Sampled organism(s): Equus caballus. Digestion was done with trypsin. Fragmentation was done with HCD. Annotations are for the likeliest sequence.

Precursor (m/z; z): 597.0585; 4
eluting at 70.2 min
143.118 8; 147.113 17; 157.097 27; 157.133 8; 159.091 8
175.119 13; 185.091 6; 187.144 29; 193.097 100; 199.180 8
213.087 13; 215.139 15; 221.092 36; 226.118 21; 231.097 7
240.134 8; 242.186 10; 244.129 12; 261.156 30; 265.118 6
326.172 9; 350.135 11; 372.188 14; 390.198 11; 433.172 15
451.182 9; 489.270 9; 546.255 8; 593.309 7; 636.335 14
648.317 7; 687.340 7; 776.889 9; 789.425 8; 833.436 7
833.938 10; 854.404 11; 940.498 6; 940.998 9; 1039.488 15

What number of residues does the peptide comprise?
Residue count: 21.

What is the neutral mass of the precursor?
That works out to 2384.205 Da: (m/z − 1.00728) × 4.

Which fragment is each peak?
mz,ion
261.156,y2
157.097,b2
147.113,y1
1039.488,y9
372.188,y3-H2O
636.335,y5
244.129,y2-NH3
854.404,y7
390.198,y3
350.135,internal GYE
776.889,y13²⁺
451.182,internal GYET
940.998,y16²⁺ M+1
489.270,y4
833.436,b8
648.317,y11²⁺
940.498,y16²⁺

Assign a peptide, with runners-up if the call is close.
GVGYETILKEQKGQSMFVENK [99%]

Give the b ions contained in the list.
b2 and b8.

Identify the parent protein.
G protein-coupled receptor class C group 5 member C (GPRC5C, A0A9L0RWM3), residues 366 to 386.

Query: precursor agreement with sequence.
Calculation gives m/z 597.0584, hence an error of +0.1 ppm.